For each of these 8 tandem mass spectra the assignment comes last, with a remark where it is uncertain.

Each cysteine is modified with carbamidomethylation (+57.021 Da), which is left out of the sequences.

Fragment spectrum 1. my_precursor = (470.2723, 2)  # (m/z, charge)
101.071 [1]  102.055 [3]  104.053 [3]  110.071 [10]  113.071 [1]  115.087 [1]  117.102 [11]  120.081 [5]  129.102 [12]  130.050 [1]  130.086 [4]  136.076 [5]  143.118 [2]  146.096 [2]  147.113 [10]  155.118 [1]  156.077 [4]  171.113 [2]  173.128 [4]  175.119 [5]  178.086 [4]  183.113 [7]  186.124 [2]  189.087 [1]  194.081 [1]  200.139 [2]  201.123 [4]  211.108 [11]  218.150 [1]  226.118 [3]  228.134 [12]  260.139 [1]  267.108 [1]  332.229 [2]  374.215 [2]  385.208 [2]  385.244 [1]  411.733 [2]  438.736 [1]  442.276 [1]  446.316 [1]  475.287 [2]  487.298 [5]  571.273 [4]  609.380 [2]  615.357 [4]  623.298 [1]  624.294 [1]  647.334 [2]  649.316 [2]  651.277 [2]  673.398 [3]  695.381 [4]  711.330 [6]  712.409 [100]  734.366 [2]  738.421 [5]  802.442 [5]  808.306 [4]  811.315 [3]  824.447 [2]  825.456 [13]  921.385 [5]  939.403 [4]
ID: VQPQLQAR
Estimated probability: 0.80
Also possible: none close
Annotated peaks:
175.119,y1 +R
374.215,y3 +QA
487.298,y4 +L
615.357,y5 +Q
712.409,y6 +P
228.134,b2 +VQ
695.381,y6-17
211.108,b2-17
200.139,a2
226.118,int QP
101.071,immonium Q

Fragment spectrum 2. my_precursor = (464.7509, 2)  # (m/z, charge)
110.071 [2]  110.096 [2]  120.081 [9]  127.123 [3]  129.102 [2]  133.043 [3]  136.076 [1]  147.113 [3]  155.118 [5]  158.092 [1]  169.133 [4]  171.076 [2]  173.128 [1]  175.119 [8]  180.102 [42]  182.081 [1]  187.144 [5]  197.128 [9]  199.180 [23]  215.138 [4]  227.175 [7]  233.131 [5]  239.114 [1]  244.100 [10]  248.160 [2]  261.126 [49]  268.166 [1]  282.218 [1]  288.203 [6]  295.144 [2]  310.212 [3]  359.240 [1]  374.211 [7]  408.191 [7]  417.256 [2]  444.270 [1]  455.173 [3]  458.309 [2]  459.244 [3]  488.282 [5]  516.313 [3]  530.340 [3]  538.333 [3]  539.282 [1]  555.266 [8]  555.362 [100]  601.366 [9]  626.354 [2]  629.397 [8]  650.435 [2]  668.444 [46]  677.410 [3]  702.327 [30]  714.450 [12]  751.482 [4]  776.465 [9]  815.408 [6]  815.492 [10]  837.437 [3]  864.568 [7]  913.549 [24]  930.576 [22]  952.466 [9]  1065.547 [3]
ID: LLFFCTK
Estimated probability: 0.90
Also possible: none close
PTMs: only the fixed ones
Chemical formula: C45H69N9O10S
Cleavages seen: 5 of 6
Order taken from the database: none
Annotated peaks:
147.113,y1 +K
248.160,y2 +T
408.191,y3 +C
702.327,y5 +FF
815.408,y6 +L
227.175,b2 +LL
129.102,y1-18
199.180,a2
120.081,immonium F
133.043,immonium C(cam)

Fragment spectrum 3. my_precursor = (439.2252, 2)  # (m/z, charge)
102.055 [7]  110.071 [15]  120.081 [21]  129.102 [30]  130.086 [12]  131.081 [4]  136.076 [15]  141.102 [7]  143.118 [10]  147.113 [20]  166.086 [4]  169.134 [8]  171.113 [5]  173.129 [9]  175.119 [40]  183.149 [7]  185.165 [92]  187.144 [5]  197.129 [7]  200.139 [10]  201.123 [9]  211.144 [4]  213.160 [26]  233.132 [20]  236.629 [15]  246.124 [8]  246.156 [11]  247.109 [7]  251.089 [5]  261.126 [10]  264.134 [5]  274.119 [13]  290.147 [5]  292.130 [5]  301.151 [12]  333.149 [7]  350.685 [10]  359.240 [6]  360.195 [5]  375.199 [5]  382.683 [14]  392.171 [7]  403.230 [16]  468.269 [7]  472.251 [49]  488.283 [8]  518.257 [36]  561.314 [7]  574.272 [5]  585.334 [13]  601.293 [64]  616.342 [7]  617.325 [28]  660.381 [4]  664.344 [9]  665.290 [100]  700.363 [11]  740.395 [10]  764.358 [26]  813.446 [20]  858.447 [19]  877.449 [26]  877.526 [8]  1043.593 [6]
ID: LVM(ox)DLDR
Estimated probability: 0.95
Also possible: none close
PTMs: oxidation on M3
Chemical formula: C36H64N10O13S
Cleavages seen: 6 of 6
Order taken from the database: none
Annotated peaks:
175.119,y1 +R
290.147,y2 +D
403.230,y3 +L
518.257,y4 +D
665.290,y5 +M(ox)
333.149,y5^2
764.358,y6 +V
382.683,y6^2
213.160,b2 +LV
360.195,b3 +M(ox)
601.293,y5-64
301.151,y5-64^2
700.363,y6-64
350.685,y6-64^2
185.165,a2
877.449,prec

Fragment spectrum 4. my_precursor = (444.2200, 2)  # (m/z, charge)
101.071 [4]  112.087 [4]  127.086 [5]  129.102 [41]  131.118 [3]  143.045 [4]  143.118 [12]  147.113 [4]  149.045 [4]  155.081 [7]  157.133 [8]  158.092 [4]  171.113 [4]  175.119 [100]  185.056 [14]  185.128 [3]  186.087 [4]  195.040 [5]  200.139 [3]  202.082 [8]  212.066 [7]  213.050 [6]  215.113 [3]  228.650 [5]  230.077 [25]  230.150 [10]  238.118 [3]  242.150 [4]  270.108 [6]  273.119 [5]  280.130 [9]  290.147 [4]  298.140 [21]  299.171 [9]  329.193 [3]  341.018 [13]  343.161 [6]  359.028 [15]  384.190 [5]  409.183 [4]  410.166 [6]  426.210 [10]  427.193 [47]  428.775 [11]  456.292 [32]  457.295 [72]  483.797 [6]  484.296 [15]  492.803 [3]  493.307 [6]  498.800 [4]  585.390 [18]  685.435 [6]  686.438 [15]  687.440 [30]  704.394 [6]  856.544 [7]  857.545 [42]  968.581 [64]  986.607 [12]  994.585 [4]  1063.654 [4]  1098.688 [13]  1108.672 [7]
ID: unassigned

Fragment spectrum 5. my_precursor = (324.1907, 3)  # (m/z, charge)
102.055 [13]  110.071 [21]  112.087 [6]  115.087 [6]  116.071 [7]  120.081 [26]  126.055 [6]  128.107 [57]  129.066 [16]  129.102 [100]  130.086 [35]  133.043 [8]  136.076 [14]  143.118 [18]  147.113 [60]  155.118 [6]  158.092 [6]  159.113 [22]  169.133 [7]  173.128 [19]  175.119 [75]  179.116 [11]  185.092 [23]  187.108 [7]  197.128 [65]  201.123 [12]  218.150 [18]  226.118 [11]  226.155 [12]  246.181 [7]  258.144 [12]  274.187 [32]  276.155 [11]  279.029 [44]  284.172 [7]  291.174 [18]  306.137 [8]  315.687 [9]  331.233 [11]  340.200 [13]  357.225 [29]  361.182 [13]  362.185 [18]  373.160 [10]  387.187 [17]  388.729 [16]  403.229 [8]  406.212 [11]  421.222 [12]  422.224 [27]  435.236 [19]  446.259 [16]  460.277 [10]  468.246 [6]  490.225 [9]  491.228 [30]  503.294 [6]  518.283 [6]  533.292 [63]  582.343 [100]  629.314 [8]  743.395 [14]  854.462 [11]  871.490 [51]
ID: no confident match

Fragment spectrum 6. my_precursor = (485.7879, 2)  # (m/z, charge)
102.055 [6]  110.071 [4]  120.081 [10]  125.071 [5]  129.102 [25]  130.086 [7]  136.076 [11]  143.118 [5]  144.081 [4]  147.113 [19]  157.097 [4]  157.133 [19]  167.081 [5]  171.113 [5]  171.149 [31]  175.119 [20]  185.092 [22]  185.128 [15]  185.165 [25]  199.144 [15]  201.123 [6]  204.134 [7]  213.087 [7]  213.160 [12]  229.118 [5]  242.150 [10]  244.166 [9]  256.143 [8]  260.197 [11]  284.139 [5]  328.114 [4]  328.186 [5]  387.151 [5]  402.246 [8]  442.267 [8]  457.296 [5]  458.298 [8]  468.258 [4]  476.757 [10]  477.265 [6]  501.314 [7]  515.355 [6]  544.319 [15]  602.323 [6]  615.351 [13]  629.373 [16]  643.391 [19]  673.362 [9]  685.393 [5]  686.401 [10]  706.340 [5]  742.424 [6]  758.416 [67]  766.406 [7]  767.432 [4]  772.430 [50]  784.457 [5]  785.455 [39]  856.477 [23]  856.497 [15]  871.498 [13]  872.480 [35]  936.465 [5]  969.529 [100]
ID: VLEQVNIR
Estimated probability: 0.95
Also possible: none close
PTMs: none
Chemical formula: C42H75N13O13
Cleavages seen: 6 of 7
Order taken from the database: N6-I7
Annotated peaks:
175.119,y1 +R
402.246,y3 +NI
501.314,y4 +V
629.373,y5 +Q
758.416,y6 +E
871.498,y7 +L
213.160,b2 +VL
185.165,a2
102.055,immonium E

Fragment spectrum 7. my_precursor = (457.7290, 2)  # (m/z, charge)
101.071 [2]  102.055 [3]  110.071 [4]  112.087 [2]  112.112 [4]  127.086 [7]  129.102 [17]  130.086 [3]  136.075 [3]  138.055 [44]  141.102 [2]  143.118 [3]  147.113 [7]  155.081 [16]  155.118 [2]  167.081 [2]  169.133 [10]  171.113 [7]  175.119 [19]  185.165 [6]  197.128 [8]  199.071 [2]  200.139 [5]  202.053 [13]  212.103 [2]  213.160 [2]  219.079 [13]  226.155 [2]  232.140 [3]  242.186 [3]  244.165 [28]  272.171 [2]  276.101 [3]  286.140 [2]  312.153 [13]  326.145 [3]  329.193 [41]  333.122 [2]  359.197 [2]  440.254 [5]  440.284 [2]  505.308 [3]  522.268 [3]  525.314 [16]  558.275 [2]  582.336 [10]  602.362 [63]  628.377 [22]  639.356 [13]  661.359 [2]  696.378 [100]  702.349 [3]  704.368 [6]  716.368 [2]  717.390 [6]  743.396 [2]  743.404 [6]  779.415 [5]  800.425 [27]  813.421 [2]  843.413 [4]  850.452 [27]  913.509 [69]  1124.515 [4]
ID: AM(ox)GGGPVPGR
Estimated probability: 0.99
Also possible: none close
PTMs: oxidation on M2
Chemical formula: C37H63N13O12S
Cleavages seen: 8 of 9
Protein: Zinc finger CCCH domain-containing protein 14-like (LOC104218339, A0A1U7VQ88)
Order taken from the database: P6-V7
Annotated peaks:
175.119,y1 +R
232.140,y2 +G
329.193,y3 +P
525.314,y5 +PV
582.336,y6 +G
639.356,y7 +G
696.378,y8 +G
843.413,y9 +M(ox)
219.079,b2 +AM(ox)
276.101,b3 +G
333.122,b4 +G
779.415,y9-64
155.081,b2-64
212.103,b3-64
326.145,b5-64
522.268,b7-64
112.087,immonium R-17

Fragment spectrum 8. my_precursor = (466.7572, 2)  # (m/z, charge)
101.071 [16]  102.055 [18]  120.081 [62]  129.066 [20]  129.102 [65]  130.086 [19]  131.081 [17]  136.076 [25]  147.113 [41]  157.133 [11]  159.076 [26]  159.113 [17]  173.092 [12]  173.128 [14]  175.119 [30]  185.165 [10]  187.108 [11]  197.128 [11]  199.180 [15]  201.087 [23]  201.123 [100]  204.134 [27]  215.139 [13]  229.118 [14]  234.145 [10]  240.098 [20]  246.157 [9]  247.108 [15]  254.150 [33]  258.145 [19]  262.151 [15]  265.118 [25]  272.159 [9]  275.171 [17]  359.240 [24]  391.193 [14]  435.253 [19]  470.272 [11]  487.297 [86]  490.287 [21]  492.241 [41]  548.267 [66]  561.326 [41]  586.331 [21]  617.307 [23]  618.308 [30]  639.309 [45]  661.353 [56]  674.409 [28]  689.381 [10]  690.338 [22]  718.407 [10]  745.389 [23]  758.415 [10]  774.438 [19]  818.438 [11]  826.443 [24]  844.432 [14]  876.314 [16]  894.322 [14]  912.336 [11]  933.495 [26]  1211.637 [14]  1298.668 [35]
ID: no confident match

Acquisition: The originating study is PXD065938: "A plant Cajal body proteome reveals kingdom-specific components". The sample analysed here came from Nicotiana benthamiana. The proteins underwent trypsin digestion. These are deconvoluted peaks, so an ion of higher charge, the precursor included, can appear at its 1+ m/z.